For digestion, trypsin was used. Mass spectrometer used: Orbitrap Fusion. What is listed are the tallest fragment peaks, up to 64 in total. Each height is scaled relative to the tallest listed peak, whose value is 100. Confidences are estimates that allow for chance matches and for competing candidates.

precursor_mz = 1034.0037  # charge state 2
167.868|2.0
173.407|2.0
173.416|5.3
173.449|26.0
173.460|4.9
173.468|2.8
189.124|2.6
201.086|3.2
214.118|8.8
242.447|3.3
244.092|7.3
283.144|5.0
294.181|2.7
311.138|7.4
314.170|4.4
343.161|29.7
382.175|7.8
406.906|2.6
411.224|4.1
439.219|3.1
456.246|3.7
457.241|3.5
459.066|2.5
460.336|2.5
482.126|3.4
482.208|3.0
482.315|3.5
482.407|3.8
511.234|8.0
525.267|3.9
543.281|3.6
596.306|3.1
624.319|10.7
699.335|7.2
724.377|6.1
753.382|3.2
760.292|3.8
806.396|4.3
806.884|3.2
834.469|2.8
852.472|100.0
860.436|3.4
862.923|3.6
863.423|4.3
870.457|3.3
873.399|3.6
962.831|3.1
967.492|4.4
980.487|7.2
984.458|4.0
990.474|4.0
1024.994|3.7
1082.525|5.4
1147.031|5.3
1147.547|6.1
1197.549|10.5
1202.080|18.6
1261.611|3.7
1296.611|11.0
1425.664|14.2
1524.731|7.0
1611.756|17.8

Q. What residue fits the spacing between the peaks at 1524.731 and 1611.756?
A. Observed difference: 87.025. Matching residue: serine (S). Residue mass: 87.032.

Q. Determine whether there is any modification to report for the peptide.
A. No reportable modification.

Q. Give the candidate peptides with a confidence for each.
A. VNEISVEVDDDPRAAYFK
Chance of being right: 99%

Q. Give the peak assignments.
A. 294.181 y2 | 457.241 y3 | 852.472 y7 | 967.492 y8 | 1082.525 y9 | 1197.549 y10 | 1296.611 y11 | 1425.664 y12 | 1524.731 y13 | 1611.756 y14 | 806.396 y14^2 | 862.923 y15^2 | 984.458 y17^2 | 214.118 b2 | 343.161 b3 | 456.246 b4 | 543.281 b5 | 870.457 b8 | 439.219 b4-NH3 | 525.267 b5-H2O | 753.382 b7-H2O | 1024.994 prec-H2O^2 | 244.092 internal NE | 283.144 internal YF-CO | 311.138 internal YF | 382.175 internal AYF | 863.423 y15^2 isotope

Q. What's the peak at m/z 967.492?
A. That peak, m/z 967.492, is y8: the last 8 residues (DPRAAYFK), charge 1+.

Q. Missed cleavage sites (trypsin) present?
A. The number of missed sites is 1: after R13.